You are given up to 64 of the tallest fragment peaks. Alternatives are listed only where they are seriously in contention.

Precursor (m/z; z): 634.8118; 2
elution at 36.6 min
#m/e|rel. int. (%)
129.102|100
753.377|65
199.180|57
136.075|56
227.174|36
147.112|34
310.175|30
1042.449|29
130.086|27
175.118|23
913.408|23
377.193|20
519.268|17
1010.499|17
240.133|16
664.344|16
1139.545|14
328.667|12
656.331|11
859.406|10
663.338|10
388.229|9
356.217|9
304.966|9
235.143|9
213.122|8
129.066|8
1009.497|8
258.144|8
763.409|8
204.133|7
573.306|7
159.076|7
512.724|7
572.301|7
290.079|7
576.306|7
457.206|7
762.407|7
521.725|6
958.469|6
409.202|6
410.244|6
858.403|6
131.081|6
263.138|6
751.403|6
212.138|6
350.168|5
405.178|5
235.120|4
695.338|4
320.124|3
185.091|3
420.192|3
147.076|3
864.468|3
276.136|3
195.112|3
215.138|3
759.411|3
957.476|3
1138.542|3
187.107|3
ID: LLEC(cam)PHMNVR - very high
Molecular formula: C53H89N17O15S2; Theoretical neutral mass: 1267.6165 Da; Error: -5.9 ppm; Share of listed intensity explained: 38%
Peak labels: 175.118 y1, 388.229 y3, 519.268 y4, 656.331 y5, 328.667 y5 2+, 753.377 y6, 377.193 y6 2+, 913.408 y7, 457.206 y7 2+, 1042.449 y8, 521.725 y8 2+, 227.174 b2, 356.217 b3, 512.724 y8-H2O 2+, 199.180 a2

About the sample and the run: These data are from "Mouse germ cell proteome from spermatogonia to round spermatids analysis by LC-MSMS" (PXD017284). The sample was prepared from Mus musculus. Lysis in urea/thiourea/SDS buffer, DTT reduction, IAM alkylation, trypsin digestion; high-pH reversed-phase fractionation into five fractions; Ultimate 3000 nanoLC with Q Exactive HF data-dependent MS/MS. Recorded for this sample: material: male germ cells; fraction: fraction 3. Digest: trypsin. Tandem mass spectra were obtained on Q Exactive HF by means of HCD fragmentation.